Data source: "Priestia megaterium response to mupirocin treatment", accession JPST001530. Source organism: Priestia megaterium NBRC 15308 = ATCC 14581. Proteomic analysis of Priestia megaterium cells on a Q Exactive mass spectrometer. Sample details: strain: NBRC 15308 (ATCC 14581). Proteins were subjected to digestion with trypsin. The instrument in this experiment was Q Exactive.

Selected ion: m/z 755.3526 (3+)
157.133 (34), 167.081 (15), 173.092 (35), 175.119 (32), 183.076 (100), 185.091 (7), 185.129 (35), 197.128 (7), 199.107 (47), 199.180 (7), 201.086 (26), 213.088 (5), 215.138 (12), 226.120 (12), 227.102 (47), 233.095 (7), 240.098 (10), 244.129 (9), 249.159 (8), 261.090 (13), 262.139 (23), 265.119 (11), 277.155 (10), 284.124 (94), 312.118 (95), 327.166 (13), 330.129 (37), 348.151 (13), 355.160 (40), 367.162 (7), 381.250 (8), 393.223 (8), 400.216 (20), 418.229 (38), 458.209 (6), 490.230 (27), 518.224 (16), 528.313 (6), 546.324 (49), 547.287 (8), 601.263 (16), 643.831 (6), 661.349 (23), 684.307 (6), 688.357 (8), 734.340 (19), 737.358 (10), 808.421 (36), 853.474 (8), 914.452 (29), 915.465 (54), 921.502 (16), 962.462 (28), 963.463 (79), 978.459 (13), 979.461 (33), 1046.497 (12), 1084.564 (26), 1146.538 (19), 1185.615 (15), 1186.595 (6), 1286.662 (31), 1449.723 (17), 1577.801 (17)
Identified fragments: 262.139 is y2 +DK; 418.229 is y4 +GV; 546.324 is y5 +K; 661.349 is y6 +D; 808.421 is y7 +F; 921.502 is y8 +L; 1084.564 is y9 +Y; 1185.615 is y10 +T; 1286.662 is y11 +T; 643.831 is y11^2+; 1449.723 is y12 +Y; 201.086 is b2 +EA; 330.129 is b3 +E; 244.129 is y2-H2O; 400.216 is y4-H2O; 528.313 is y5-H2O; 183.076 is b2-H2O; 312.118 is b3-H2O; 173.092 is a2; 199.107 is internal PE-CO; 227.102 is internal PE; 233.095 is internal EM-CO; 249.159 is internal YL-CO; 261.090 is internal EM; 265.119 is internal YT; 277.155 is internal YL; 284.124 is internal PEG; 355.160 is internal PEGA; 518.224 is internal PEGAY
Ranking: {"EAEMPEGAYTTYLFDKGVDK": "99%"}
Modifications: none
Formula: C101H150N22O35S
Explained intensity: 59%
Backbone bonds with an ion: 12 of 19
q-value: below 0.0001
Source protein: Histidine biosynthesis bifunctional protein HisIE (hisE, A0A0B6ATR5)
Residues: 129-148